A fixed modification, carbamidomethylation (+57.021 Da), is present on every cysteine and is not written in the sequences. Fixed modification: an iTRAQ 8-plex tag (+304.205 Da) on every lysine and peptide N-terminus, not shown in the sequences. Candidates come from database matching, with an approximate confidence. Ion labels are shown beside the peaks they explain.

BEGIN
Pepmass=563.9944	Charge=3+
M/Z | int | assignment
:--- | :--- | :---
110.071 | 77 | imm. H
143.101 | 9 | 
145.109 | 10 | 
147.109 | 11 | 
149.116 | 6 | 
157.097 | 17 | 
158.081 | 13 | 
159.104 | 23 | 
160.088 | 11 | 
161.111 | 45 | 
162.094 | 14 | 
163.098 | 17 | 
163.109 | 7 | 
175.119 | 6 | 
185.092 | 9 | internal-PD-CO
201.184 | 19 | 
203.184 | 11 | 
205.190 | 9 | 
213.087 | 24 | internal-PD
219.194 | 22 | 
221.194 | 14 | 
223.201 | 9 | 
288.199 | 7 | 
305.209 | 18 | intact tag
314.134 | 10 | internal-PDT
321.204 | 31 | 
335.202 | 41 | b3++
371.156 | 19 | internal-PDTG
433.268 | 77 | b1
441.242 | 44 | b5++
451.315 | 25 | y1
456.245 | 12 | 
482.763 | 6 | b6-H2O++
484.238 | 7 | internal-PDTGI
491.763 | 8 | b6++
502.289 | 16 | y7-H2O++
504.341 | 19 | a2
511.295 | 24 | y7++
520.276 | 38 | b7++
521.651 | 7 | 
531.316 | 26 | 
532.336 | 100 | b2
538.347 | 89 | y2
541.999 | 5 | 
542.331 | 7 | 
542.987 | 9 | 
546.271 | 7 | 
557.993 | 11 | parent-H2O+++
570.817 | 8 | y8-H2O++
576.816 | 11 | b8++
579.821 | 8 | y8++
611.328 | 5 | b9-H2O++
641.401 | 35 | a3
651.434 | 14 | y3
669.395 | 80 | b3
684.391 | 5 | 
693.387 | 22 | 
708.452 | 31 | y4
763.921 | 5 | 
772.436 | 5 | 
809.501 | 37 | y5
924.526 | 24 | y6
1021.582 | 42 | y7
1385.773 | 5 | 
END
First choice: QVHPDTGISK [99%]
Calculated monoisotopic mass: 1688.9671 Da
Mass error: -3.4 ppm
Matched intensity: 69%
Cleavages seen: 9 of 9
Protein: Histone H2B (PTTT1_LOCUS53514, A0A8J9X8R4)
Protein positions: 39-48

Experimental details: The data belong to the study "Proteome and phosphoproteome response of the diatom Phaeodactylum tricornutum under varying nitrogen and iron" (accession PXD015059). Sampled organism(s): Phaeodactylum tricornutum. Sample details: material: cells. The proteins underwent trypsin digestion. Mass spectrometer: LTQ Orbitrap Velos.